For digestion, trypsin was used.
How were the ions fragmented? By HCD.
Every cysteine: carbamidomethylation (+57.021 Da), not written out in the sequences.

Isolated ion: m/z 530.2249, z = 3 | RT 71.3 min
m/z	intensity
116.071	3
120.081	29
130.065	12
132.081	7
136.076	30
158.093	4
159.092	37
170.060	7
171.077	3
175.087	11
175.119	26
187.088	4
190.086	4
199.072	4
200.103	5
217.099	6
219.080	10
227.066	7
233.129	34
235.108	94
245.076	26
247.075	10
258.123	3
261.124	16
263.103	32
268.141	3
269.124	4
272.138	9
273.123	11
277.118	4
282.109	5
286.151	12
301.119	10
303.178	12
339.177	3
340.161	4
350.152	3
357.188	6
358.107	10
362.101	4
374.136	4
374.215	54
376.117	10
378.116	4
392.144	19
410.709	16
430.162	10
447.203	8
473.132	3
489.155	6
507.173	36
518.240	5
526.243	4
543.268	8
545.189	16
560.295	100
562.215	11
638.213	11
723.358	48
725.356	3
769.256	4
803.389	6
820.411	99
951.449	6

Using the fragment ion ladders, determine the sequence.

In neutral form, the 3+ precursor at m/z 530.2249 has a mass of 1587.653 Da.

Reading from the C-terminal end, the y series starts at water plus a proton (19.018):
y1 175.119: +156.101 = R
y2 303.178: +128.059 = Q
y3 374.215: +71.037 = A
y4 560.295: +186.080 = W
y5 723.358: +163.063 = Y
y6 820.411: +97.053 = P
y7 951.449: +131.038 = M
Step from the last y ion to MH+: 637.21 = residues not identified by this step

In the b series, reading runs from the N-terminus and begins at a proton (1.007):
b2 263.103: +262.096 = a gap that could be D + F, or M + M
b3 392.144: +129.041 = E
b4 507.173: +115.029 = D
b5 638.213: +131.040 = M
b6 769.256: +131.043 = M

These steps get as far as (262.096 Da)EDMMPYWAQR, leaving the gaps open.

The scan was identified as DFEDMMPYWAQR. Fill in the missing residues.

The gap of 262.096 is DF, calculated 262.095.
Peptide mass: 1587.649 Da (calculated).

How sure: confident
Interpreted peaks: immonium F (120.08); immonium Y (136.08); y(1)-NH3+ (158.09); immonium W (159.09); y(1)+ (175.12); internal AQ (200.10); internal DM-CO (219.08); internal ED-H2O (227.07); internal PY-CO (233.13); a(2)+ (235.11); internal ED (245.08); internal DM (247.08); internal WA (258.12); internal PY (261.12); b(2)+ (263.10); y(4)-NH3++ (272.14); internal FE (277.12); y(2)-NH3+ (286.15); y(2)+ (303.18); internal YW (350.15); y(3)-NH3+ (357.19); internal EDM-H2O (358.11); b(3)-H2O+ (374.14); y(3)+ (374.22); internal EDM (376.12); internal DMM (378.12); b(3)+ (392.14); y(6)++ (410.71); internal PYW (447.20); b(4)+ (507.17); internal PYWA (518.24); y(4)-NH3+ (543.27); y(4)+ (560.30); b(5)+ (638.21); y(5)+ (723.36); b(6)+ (769.26); y(6)-NH3+ (803.39); y(6)+ (820.41); y(7)+ (951.45)